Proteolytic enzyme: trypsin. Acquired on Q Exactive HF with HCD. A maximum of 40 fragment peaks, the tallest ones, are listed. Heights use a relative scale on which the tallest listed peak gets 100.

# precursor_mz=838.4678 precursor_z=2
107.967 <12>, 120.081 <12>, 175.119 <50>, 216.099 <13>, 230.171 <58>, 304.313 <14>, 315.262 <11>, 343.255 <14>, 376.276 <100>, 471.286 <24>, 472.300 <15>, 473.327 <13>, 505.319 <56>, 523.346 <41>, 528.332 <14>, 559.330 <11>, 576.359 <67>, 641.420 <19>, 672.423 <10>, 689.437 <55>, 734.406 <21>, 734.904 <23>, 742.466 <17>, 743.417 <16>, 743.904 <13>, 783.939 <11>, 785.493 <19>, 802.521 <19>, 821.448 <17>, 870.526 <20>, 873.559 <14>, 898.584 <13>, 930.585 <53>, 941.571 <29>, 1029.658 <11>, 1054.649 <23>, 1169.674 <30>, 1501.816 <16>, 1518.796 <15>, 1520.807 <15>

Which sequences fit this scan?
  [TMT6plex]-LESLLLC[Carbamidomethyl]TLNDR | very high, 99%

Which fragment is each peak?
175.12 y1, 230.17 tag ion, 315.26 a1, 343.26 b1, 472.30 b2, 559.33 b3, 785.49 b5, 898.58 b6, 1501.82 b11

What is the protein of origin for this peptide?
Ras GTPase-activating protein 1 (Rasa1, P50904), residues 756 to 767.

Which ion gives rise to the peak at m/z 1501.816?
Assignment for m/z 1501.816: b11, i.e. the first 11 residues (LESLLLCTLND), charge 1+.